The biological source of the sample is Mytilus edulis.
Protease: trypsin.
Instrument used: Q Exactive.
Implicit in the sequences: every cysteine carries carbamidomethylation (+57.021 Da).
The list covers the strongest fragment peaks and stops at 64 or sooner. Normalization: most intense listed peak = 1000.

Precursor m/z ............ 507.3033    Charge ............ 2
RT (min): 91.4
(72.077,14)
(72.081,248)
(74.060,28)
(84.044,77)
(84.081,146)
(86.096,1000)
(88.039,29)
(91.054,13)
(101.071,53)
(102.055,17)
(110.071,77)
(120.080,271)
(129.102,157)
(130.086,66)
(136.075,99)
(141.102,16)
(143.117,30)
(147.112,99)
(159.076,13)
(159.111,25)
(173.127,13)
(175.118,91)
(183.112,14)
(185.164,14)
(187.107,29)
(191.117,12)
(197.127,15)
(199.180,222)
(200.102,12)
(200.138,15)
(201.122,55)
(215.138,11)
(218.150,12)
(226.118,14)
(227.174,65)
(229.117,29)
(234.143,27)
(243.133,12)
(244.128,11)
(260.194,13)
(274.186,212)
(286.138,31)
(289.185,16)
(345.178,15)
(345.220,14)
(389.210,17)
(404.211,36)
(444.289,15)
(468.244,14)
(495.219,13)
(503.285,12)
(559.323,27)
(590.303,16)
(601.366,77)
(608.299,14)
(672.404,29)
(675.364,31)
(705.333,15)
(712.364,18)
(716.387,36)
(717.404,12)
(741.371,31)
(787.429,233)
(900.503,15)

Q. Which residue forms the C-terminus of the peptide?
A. Arginine, symbol R.

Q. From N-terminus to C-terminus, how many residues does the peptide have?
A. It contains 9 residues.

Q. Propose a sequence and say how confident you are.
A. IIADVLDVR (prob. 99%)

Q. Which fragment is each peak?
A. y1 = 175.118, y2 = 274.186, y3 = 389.210, y5 = 601.366, y6 = 716.387, y7 = 787.429, y8 = 900.503, b2 = 227.174, a2 = 199.180, int LD-CO = 201.122, int LD = 229.117, int ADV = 286.138, imm(V) = 72.081, imm(L/I) = 86.096, imm(D) = 88.039